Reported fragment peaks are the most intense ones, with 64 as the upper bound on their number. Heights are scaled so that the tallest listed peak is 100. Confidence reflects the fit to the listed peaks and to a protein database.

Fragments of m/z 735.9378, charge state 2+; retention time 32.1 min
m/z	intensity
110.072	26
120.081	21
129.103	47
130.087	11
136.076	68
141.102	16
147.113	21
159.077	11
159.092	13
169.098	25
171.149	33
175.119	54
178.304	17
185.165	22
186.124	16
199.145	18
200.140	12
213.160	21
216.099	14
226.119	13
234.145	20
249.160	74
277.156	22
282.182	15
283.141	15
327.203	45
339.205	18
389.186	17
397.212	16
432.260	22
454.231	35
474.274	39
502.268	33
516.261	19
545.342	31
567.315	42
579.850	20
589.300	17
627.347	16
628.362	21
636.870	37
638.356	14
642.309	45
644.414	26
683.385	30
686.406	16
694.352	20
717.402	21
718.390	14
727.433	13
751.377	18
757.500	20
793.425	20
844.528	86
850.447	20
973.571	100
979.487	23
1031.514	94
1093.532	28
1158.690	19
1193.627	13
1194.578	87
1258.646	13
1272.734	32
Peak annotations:
973.571 y9
844.528 y8
175.119 y1
636.870 y11^2
171.149 a2
1272.734 y11
545.342 y5
644.414 y6
432.260 y4
628.362 y11-NH3^2
579.850 y10^2
757.500 y7
1158.690 y10
199.145 b2
627.347 b5
686.406 y12^2
727.433 precursor-NH3^2
First choice: VVNK[Carbamidomethyl]ESLVISGLR
ID confidence: 90%
Modified residues: carbamidomethylation on K4; Molecular formula: C64H115N19O20; Calculated monoisotopic mass: 1469.8566 Da; Precursor mass error: +3.0 ppm; Matched intensity: 31%; Backbone bonds with an ion: 10 of 12; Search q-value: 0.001; Measured neutral mass: 1469.861 Da; Order not fixed by the main ion series: S10-L12

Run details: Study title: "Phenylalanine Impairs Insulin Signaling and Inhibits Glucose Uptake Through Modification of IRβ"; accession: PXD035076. The sample analysed here came from Homo sapiens. The sample: strain: HepG2; material: cells; genotype: ectopic expression of FLAG-tagged insulin receptor; extract: anti-FLAG immunoprecipitation of insulin receptor, on-bead trypsin digest. The proteins were cleaved with trypsin. The spectra come from Orbitrap Fusion Lumos, and fragmentation was by HCD.